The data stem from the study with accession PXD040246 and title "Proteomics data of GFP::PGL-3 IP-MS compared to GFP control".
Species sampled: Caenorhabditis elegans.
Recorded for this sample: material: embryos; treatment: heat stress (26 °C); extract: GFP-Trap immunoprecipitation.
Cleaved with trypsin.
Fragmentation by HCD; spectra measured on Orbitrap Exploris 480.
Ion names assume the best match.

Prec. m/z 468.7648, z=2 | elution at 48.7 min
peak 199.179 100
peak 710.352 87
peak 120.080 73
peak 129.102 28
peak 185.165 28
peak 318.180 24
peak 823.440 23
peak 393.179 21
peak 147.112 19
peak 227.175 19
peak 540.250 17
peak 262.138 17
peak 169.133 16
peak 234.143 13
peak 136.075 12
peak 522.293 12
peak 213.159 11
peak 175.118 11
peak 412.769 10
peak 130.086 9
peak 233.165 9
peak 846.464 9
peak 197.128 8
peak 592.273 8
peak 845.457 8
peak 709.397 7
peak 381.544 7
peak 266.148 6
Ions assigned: y1 +K 147.112, y2 +D 262.138, y3 +M 393.179, y4 +F 540.250, y6 +GL 710.352, y7 +I 823.440, b2 +LI 227.175, y1-H2O 129.102, y1-NH3 130.086, a2 199.179, internal GLF 318.180, imm F 120.080
Interpretation: LIGLFMDK - confident
Formula: C44H73N9O11S
Calculated mass: 935.5150 Da
Precursor mass error: +0.0 ppm
Intensity explained: 71%
Backbone bonds with an ion: 6 of 7
Organism: Caenorhabditis elegans
Neutral mass: 935.515 Da
Stretches of unproven order: G3-L4